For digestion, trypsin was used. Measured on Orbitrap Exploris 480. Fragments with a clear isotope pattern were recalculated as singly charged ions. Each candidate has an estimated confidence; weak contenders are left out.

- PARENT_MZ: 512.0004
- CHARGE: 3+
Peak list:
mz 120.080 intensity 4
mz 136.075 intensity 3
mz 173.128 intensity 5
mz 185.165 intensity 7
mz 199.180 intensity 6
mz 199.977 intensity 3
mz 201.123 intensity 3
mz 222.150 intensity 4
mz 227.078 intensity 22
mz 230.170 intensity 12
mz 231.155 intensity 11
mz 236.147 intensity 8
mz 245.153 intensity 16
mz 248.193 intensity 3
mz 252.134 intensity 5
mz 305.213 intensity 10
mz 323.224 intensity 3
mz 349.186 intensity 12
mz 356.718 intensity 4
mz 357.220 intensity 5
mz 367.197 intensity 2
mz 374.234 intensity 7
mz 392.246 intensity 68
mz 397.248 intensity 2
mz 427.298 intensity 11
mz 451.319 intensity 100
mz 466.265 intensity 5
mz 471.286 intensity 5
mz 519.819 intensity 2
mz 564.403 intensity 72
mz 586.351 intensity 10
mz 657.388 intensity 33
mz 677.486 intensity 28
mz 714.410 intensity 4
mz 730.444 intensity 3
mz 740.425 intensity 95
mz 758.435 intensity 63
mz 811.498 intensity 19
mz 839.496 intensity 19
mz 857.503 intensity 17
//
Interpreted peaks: 451.319 = y1, 564.403 = y2, 677.486 = y3, 392.246 = b1, 586.351 = b3, 657.388 = b4, 758.435 = b5, 857.503 = b6, 471.286 = b2-H2O, 740.425 = b5-H2O, 839.496 = b6-H2O, 730.444 = a5, 173.128 = internal TV-CO, 201.123 = internal TV, 367.197 = internal PPAT, 466.265 = internal PPATV, 305.213 = cleaved tag
Possible sequences:
  [TMTpro]-SPPATVLIK[TMTpro] (confident, 99%)
Theoretical neutral mass: 1532.9787 Da | Mass error: +0.4 ppm | Bond coverage: 7 of 8 | Observed mass: 1532.979 Da